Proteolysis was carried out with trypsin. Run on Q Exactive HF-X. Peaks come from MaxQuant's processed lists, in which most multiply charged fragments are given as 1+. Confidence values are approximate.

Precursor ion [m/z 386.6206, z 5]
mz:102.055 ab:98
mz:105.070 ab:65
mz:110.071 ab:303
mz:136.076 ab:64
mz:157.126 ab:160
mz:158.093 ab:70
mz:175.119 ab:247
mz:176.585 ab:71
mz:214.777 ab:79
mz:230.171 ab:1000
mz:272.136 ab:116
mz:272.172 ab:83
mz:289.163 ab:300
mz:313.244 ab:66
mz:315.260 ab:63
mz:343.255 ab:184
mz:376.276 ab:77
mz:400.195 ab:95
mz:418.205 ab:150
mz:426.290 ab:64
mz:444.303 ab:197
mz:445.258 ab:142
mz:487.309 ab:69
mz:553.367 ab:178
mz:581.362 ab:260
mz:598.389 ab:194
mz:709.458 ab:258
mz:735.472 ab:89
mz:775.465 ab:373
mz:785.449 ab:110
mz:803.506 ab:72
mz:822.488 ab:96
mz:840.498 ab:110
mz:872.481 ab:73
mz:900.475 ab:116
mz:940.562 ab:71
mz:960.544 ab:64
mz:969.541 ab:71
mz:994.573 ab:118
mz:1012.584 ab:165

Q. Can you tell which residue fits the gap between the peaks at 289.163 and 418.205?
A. The residue matching the gap of 129.042 is glutamate (E), residue mass 129.043.

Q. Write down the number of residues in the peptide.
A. Number of residues: 12.

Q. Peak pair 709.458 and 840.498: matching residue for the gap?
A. It works out to 131.040, which fits methionine (M) (residue mass 131.040).

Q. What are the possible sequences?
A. LTHK[TMT6plex]MEANK[TMT6plex]ENR
Posterior probability: 99%

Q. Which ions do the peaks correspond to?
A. 102.055 is immonium E, 110.071 is immonium H, 158.093 is y1-NH3, 175.119 is y1, 230.171 is tag ion, 272.136 is y2-NH3, 289.163 is y2, 400.195 is y3-H2O, 418.205 is y3, 445.258 is y5^2, 709.458 is b4, 775.465 is y4, 822.488 is b5-H2O, 840.498 is b5, 872.481 is y5-NH3, 960.544 is y6, 969.541 is b6

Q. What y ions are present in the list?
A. y1, y2, y3, y4, y5 and y6.